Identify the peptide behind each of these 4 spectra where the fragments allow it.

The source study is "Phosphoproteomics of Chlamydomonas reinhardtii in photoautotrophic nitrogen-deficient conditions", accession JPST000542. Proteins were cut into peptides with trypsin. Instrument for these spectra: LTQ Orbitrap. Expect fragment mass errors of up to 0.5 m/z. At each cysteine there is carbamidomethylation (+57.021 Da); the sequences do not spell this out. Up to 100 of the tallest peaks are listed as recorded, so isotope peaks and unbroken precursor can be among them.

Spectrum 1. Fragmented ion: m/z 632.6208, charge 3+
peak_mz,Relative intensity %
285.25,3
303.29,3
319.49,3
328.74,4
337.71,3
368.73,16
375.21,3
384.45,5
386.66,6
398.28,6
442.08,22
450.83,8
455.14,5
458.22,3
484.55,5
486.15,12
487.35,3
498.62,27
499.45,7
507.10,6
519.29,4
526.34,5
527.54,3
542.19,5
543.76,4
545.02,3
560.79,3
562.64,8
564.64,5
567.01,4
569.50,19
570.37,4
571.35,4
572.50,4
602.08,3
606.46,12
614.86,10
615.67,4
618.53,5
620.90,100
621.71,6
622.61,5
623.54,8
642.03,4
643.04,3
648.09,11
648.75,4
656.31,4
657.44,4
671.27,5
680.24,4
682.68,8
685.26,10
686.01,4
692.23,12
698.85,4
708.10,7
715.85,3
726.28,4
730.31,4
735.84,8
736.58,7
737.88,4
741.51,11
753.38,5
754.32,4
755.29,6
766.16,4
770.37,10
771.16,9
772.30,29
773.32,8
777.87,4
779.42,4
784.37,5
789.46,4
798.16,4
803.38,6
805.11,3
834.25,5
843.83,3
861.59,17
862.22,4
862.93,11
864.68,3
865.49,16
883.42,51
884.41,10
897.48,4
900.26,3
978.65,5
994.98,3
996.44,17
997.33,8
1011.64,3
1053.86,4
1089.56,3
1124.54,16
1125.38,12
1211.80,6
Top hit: GPGGEGSEVLLQST(ph)SNQR - 0.60; or GPGGEGSEVLLQSTS(ph)NQR - 0.35
Identified fragments, taking the likeliest candidate: b10^2 442.08, b6 455.14, y4-H2O 486.15, b11^2 498.62, b7 542.19, b12^2 562.64, b13^2 606.46, b14-H3PO4^2 648.09, b8 671.27, y5 685.26, y6-NH3 755.29, b9 770.37, y6 772.30, y6 isotope 773.32, b17^2 861.59, b10-H2O 865.49, b10 883.42, b10 isotope 884.41, y7 900.26, b11 or y8-NH3 996.44, b12 1124.54, b12 isotope 1125.38

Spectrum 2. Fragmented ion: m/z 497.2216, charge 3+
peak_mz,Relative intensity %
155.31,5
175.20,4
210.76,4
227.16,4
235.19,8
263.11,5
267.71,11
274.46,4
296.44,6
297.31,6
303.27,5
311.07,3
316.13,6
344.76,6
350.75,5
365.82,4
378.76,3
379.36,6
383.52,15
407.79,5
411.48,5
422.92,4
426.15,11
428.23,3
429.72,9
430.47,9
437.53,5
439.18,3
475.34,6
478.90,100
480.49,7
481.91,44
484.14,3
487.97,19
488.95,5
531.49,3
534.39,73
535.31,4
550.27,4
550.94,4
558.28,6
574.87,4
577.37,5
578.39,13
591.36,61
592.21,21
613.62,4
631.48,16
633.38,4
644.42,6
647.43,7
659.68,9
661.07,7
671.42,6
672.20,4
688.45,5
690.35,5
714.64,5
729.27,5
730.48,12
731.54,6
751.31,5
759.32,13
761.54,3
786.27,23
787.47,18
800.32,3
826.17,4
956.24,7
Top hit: QM(ox)SS(ph)GAAGLGPYVR - 0.50; or QM(ox)S(ph)SGAAGLGPYVR - 0.50
Identified fragments, taking the likeliest candidate: y1 175.20, y4^2 267.71, b10-H3PO4^2 429.72, b10^2 478.90, y4 534.39, y4 isotope 535.31, y5 591.36, y5 isotope 592.21, b7 729.27, y7 761.54, b8 786.27, b10 956.24

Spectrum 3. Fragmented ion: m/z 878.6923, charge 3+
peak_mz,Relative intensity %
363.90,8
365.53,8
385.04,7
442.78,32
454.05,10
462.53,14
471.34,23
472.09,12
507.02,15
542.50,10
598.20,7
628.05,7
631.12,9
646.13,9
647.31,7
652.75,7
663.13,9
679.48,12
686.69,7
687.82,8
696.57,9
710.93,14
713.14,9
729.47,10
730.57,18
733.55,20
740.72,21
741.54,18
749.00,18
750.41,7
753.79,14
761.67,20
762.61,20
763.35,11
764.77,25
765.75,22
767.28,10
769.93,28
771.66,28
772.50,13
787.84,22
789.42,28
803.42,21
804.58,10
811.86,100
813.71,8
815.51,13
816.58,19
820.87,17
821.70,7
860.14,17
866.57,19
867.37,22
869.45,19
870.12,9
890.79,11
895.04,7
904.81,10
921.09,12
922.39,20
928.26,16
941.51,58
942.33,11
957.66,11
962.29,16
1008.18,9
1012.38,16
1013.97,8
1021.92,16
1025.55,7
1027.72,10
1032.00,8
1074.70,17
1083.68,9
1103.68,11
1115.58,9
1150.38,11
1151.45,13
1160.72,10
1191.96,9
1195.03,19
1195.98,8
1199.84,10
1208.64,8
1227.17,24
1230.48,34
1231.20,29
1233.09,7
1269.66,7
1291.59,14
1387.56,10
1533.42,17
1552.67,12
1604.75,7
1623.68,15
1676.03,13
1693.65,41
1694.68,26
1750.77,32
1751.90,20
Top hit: FAIDS(ph)DFSDDDDGAAAGPGPSSAAAAR - 0.65; or FAIDSDFS(ph)DDDDGAAAGPGPSSAAAAR - 0.20
Identified fragments, taking the likeliest candidate: y10^2 442.78, y11^2 471.34, y12^2 507.02, y13^2 542.50, b6 729.47, y8 730.57, b15^2 811.86, y10-H2O 866.57, y11 941.51, y11 isotope 942.33, y13 1083.68, b25^2 or y26-H3PO4^2 1195.03, y25^2 1208.64, b26^2 1230.48, b15-H2O 1604.75, b16 1693.65, b16 isotope 1694.68, b17 1750.77, b17 isotope 1751.90

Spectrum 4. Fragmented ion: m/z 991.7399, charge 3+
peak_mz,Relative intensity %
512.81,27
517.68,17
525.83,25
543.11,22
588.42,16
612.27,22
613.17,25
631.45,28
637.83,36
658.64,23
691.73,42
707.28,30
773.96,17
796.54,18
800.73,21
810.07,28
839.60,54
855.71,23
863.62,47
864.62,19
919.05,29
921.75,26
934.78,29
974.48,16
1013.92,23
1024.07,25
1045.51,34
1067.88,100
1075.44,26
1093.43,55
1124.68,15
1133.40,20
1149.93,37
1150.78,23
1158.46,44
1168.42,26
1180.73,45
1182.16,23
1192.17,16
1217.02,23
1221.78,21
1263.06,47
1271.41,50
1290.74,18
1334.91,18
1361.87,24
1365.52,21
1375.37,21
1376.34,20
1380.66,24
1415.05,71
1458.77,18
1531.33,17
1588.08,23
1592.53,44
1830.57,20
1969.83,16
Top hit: (ac)-ASLLNANLPS(ph)DEDESEDDDYDPLADK - 0.45; or (ac)-ASLLNANLPSDEDESEDDDY(ph)DPLADK - 0.30; or (ac)-ASLLNANLPSDEDES(ph)EDDDYDPLADK - 0.10
Identified fragments, taking the likeliest candidate: y5 543.11, b6 612.27, y12^2 691.73, b14^2 796.54, b8 or b15^2 839.60, b16-H3PO4^2 855.71, y18^2 1067.88, y19-H3PO4^2 or a10 1075.44, y19^2 1124.68, b20^2 1158.46, y21^2 1217.02, y12-NH3 or b25-H3PO4^2 1365.52